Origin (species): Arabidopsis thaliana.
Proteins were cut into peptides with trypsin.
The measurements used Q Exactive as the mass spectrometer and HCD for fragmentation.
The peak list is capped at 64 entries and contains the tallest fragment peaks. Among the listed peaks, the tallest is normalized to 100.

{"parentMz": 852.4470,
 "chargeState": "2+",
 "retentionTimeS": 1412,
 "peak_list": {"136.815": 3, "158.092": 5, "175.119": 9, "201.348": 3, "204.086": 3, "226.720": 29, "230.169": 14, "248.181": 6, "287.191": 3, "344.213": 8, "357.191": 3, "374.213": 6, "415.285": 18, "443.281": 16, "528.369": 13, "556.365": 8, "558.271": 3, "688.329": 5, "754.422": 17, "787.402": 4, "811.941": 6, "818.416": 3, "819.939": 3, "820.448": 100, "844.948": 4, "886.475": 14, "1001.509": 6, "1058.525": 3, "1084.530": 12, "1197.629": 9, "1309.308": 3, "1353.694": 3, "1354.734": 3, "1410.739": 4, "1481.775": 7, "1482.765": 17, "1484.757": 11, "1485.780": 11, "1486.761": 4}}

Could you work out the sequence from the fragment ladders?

The precursor is at m/z 852.4470, its charge is 2+, and its neutral mass is 1702.879 Da.

Here is the y series, read from the C-terminus and starting from water plus a proton (19.018):
y1 175.119: +156.101 = R
y3 374.213: +199.094 = perhaps A + Q (order unknown)
y? 688.329: +314.116 = an unassigned stretch
y? 787.402: +99.073 = V
y? 886.475: +99.073 = V
y? 1001.509: +115.034 = D
Between the last y ion and the whole peptide (MH+): 702.38 = an unassigned stretch

b series from the N-terminal end, starting value H+ (1.007):
b1 287.191: +286.184 = G with the terminal +229.16
b2 344.213: +57.022 = G
b3 443.281: +99.068 = V
b4 556.365: +113.084 = L/I
b6 818.416: +262.051 = perhaps D + M(+15.99) (order unknown)

Across the two ladders, b 556.365 to the complement of y 1001.509: 147.02 = M(+15.99)

Partial sequence: [TMT6plex]-GGVLM[Oxidation]DVV<314.116><199.094>R. Any L could be I.

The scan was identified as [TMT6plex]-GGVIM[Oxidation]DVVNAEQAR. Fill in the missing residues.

Gap 314.116 -> NAE (314.123)
Gap 199.094 -> QA (199.096)
Its calculated mass is 1702.888 Da, and the precursor gives 1702.879.

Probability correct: 99%
Fragment ions:
parent-CH4SO^2: 820.448
a3: 415.285
b6-CH4SO: 754.422
b3: 443.281
cleaved tag: 230.169
y8: 886.475
a4: 528.369
y10-CH4SO: 1084.530
y1: 175.119
y11-CH4SO: 1197.629
b4: 556.365
b2: 344.213
y3: 374.213
y9: 1001.509
y6: 688.329
y1-NH3: 158.092
y7: 787.402
b1: 287.191
y13-CH4SO: 1353.694
b6: 818.416
y3-NH3: 357.191